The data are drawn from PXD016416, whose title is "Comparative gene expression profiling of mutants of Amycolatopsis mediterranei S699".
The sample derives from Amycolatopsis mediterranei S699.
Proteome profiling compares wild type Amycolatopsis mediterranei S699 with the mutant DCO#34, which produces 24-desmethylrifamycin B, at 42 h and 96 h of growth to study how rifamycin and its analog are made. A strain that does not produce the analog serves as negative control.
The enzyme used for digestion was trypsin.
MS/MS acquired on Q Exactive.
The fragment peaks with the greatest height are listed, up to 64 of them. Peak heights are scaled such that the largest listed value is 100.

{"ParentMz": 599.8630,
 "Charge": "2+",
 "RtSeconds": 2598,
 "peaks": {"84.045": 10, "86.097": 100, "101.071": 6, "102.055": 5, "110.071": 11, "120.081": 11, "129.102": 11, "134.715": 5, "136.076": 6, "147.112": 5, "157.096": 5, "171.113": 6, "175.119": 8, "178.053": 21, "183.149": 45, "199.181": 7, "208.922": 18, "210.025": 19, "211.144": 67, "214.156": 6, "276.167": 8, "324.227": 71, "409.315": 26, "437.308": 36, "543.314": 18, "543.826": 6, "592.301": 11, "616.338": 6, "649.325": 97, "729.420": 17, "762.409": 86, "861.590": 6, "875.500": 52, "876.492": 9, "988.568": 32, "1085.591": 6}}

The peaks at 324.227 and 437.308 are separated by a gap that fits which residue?
Peak-to-peak difference 113.081; matches leucine or isoleucine (L/I), residue mass 113.084.

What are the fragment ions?
y1 +R = 175.119; y6 = 592.301; y7 +G = 649.325; y8 +I = 762.409; y9 +L = 875.500; y10 +L = 988.568; y11++ +P = 543.314; b2 +LP = 211.144; b3 +L = 324.227; b4 +L = 437.308; a2 = 183.149; a4 = 409.315; int(IG) = 171.113; immonium L/I = 86.097

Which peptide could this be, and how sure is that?
1. LPLLIGGATTSR [near certain]

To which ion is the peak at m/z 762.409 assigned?
At m/z 762.409 the ion is y8, which denotes the last 8 residues (IGGATTSR), charge 1+.

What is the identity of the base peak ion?
The peak at m/z 86.097 is the ion immonium L/I, which here means the immonium ion of leucine or isoleucine.